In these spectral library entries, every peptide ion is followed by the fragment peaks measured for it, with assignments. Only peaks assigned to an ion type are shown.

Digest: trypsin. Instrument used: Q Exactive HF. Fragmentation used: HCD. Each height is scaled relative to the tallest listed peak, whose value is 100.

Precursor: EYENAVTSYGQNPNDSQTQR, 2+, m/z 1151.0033
1694.786/13 (y15)
1595.720/56 (y14)
1494.653/31 (y13)
1407.618/40 (y12)
1244.566/64 (y11)
1059.483/51 (y9)
945.439/100 (y8)
734.341/8 (y6)
706.301/27 (b6)
619.315/32 (y5)
607.235/42 (b5)
590.211/10 (b5-NH3)
589.228/32 (b5-H2O)
404.226/16 (y3)
175.119/10 (y1)
Estimated confidence: 99%